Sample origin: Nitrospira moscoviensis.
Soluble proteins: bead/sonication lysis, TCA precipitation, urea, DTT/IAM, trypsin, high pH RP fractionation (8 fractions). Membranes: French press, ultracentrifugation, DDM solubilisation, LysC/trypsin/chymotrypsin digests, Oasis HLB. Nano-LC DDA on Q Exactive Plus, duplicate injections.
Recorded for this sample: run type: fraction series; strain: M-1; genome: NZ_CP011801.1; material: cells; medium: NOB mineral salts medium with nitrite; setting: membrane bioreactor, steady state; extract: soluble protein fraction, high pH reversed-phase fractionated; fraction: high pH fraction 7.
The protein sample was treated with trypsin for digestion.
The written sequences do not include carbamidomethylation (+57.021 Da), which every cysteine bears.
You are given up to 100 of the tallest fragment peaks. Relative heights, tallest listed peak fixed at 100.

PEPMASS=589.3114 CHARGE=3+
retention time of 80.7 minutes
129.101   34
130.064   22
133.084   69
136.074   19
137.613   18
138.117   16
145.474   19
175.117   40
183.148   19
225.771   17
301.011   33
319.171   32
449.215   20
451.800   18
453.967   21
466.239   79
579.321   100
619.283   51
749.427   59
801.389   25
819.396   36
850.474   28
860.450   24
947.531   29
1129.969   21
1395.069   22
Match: ADRFEISPTGILFGSR (confidence 99%)
Modified residues: none | Elemental formula: C79H124N22O24 | Bond coverage: 8 of 15 | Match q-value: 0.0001 | From protein: tRNA pseudouridine synthase D (truD, A0A0K2G7H7) | Taxon: Nitrospira moscoviensis | Stretches of unproven order: A1-E5, I6-S7, G10-I11, G14-S15
Peak labels:
175.12,y1
319.17,y3
449.22,y4-NH3
466.24,y4
579.32,y5
619.28,b5
749.43,y7
801.39,b7-H2O
819.40,b7
850.47,y8
947.53,y9